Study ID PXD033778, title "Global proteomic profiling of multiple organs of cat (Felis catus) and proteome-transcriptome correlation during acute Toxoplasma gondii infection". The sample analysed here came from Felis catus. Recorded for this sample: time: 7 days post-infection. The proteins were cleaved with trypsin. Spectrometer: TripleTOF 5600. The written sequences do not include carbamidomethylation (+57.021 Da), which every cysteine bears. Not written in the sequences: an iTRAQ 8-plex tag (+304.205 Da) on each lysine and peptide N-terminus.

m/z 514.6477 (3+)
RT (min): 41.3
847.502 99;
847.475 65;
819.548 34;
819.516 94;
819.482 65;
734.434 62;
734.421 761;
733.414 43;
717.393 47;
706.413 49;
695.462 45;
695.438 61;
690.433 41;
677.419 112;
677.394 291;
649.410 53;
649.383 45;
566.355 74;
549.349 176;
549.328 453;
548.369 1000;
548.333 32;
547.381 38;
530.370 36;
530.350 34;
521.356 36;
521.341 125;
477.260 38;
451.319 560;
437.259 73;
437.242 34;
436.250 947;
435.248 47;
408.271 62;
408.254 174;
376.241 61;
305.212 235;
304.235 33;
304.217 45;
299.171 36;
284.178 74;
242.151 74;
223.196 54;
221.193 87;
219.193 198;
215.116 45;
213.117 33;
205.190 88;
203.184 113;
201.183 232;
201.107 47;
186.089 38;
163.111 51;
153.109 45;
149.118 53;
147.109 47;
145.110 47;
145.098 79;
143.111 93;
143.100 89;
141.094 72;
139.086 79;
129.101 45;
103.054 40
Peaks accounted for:
y1 +K	451.319
y2 +P	548.369
y3 +F	695.438
b1 +M	436.250
b2 +L	549.328
b3 +Q	677.394
b4 +G	734.421
b5 +I	847.502
b4-NH3	717.393
a1	408.254
a2	521.341
a3	649.410
internal QG	186.089
internal LQ	242.151
internal LQG	299.171
tag ion	305.212
Assignment: MLQGIFPK
Chance of being right: 0.99
Not ruled out: none
Cleavages seen: 7 of 7
Source protein: Dedicator of cytokinesis 2 (DOCK2, A0ABI7Z8K3)
Taxon: Felis catus
Stretches of unproven order: none